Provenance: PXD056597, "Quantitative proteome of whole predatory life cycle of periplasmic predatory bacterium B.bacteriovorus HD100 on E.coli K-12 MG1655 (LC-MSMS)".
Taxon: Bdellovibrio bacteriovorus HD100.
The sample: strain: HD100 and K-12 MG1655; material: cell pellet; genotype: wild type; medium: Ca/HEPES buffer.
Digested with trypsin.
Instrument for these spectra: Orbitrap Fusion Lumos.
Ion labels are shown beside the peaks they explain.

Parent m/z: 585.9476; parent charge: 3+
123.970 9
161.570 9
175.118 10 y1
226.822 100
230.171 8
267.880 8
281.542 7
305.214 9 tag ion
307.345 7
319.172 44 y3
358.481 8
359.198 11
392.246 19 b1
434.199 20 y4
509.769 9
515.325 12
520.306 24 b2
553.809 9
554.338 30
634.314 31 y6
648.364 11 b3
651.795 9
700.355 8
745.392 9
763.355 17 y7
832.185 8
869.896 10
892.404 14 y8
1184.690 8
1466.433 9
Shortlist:
#1 [+304.2071]-SQQSEEESLDGSR, 0.99
Chemical formula: C63[13C]7H115N19[15N]2O31 | Bond coverage: 9 of 12 | Source protein: Flagellar M-ring protein (fliF, Q6MHY0) | Taxon: Bdellovibrio bacteriovorus | Residues whose order the peaks leave open: S4-E5, S8-L9, G11-S12